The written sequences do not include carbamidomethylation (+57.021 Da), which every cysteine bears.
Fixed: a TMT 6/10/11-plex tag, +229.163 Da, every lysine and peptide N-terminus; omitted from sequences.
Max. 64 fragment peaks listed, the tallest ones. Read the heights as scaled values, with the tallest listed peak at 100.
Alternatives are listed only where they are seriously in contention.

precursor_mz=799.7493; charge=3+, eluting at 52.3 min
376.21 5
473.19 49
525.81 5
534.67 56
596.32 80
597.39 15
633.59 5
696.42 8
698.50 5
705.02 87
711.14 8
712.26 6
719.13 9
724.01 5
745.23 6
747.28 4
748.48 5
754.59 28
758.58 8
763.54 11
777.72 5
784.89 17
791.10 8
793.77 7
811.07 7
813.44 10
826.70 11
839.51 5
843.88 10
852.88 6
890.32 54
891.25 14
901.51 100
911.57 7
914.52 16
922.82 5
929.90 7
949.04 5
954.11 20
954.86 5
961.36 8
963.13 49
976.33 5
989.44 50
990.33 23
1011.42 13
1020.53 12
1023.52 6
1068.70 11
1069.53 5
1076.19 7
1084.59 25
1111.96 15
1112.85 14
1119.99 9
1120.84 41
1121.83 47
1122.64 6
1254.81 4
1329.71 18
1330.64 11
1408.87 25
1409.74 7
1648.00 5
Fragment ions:
ion	m/z
b(12)^2	901.51
y(8)^2	705.02
y(3)	596.32
b(8)-H2O^2 or y(5)^2	534.67
b(6)	890.32
b(7)	989.44
b(3)	473.19
y(12)^2	963.13
y(9)^2	754.59
y(8)	1408.87
b(7) iso1	990.33
y(12)-H2O^2	954.11
b(10)	1329.71
y(3) iso1	597.39
b(6) iso1	891.25
b(14)^2	1011.42
y(13)^2	1020.53
y(5)	1068.70
b(10) iso1	1330.64
b(11)^2	843.88
b(13)^2	929.90
y(8) iso1	1409.74
p-H2O^3	793.77
y(1)	376.21
y(5) iso1	1069.53
Peptide candidates:
1. GADCQEVPQDKDGYK	0.99
PTMs: only the fixed ones | Calculated monoisotopic mass: 2396.2251 Da | Precursor error: +0.4 ppm | Matched intensity: 66% | Backbone bonds with an ion: 9 of 14 | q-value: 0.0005 | Protein match: Transcriptional regulator ATRX (ATRX, P46100) | Stretches of unproven order: G1-A2, C4-E6, P8-D10

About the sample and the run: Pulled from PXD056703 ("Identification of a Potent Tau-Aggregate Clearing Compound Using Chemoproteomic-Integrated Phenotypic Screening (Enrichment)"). The sample originates from Homo sapiens. Proteolytic enzyme: trypsin. Recorded with CID fragmentation (instrument: Orbitrap Fusion Lumos). Fragments were measured at unit resolution, so match them within 0.5 m/z.